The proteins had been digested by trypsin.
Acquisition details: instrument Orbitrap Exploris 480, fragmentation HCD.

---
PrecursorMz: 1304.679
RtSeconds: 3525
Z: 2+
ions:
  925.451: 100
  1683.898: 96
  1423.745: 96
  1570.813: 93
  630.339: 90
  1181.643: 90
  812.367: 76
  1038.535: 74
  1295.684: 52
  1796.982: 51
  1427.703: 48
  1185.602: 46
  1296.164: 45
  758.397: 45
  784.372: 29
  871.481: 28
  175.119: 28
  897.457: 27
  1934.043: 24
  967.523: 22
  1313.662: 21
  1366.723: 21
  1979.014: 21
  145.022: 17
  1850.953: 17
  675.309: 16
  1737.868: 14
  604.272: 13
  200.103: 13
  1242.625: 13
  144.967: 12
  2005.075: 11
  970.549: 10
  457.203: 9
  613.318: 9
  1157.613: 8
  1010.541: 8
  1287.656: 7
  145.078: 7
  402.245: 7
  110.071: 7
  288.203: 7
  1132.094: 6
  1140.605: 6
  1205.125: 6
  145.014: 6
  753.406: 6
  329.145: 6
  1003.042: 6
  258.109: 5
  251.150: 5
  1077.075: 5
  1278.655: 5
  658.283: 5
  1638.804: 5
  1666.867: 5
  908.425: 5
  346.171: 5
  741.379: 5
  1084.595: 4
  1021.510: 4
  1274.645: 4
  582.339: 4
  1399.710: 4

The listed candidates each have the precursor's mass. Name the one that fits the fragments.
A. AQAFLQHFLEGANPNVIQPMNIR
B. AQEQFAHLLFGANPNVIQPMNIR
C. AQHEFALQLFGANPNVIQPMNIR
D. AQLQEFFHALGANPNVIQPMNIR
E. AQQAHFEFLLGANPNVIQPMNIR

The answer is B.

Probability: 0.99
Ion assignments:
immonium H 110.071
y1 175.119
b2 200.103
internal-HL 251.150
internal-QE 258.109
y2 288.203
b3 329.145
y3 402.245
b4 457.203
b5 604.272
y5 630.339
b6-NH3 658.283
b6 675.309
y6 758.397
a7 784.372
b7 812.367
y7 871.481
a8 897.457
b8-NH3 908.425
b8 925.451
y17(2+) 967.523
y8 970.549
y18(2+) 1003.042
a9 1010.541
b9-NH3 1021.510
b9 1038.535
y9 1084.595
y20-NH3(2+) 1132.094
y20(2+) 1140.605
a10 1157.613
y10 1181.643
b10 1185.602
y21(2+) 1205.125
b11 1242.625
y11-NH3 1278.655
y11 1295.684
prec-NH3(2+) 1296.164
b12 1313.662
y12 1366.723
a13 1399.710
y13 1423.745
b13 1427.703
y14 1570.813
b15 1638.804
y15-NH3 1666.867
y15 1683.898
b16 1737.868
y16 1796.982
b17 1850.953
y17 1934.043
b18 1979.014
y18 2005.075